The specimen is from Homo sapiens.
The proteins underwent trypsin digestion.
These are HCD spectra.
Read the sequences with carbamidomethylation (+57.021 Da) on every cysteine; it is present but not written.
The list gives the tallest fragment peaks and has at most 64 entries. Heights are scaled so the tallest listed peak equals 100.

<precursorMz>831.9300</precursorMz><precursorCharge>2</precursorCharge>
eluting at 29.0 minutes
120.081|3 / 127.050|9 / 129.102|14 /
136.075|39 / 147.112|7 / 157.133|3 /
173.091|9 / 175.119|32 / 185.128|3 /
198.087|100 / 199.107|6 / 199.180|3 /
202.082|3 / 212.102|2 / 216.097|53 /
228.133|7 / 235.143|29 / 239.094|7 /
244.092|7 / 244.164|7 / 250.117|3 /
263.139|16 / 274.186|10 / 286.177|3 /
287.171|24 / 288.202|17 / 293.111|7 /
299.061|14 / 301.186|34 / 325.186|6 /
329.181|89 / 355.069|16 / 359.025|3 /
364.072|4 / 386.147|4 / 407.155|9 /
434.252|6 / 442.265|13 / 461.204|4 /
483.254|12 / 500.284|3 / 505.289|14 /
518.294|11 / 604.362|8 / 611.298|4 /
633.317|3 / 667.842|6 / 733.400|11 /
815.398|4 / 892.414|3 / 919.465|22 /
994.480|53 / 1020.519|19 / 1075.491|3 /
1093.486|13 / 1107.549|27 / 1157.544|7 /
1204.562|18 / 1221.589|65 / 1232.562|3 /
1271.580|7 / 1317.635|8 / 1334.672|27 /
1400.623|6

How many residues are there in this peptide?
15 residues in total.

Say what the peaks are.
147.112 (y1+ +K), 434.252 (y3+ +MR), 505.289 (y4+ +A), 604.362 (y5+ +V), 733.400 (y6+ +E), 919.465 (y8+ +GE), 1020.519 (y9+ +T), 1107.549 (y10+ +S), 1221.589 (y11+ +N), 611.298 (y11++), 1334.672 (y12+ +I), 667.842 (y12++), 216.097 (b2+ +(+43.01)-TA), 329.181 (b3+ +L), 442.265 (b4+ +I), 129.102 (y1-H2O+), 1204.562 (y11-NH3+), 1317.635 (y12-NH3+), 198.087 (b2-H2O+), 301.186 (a3+), 157.133 (int. AL-CO), 185.128 (int. AL), 202.082 (int. NS), 228.133 (int. IN)

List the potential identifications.
#1 (+43.01)-TALINSTGEEVAMRK	99%

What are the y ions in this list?
y1, y3, y4, y5, y6, y8, y9, y10, y11 and y12.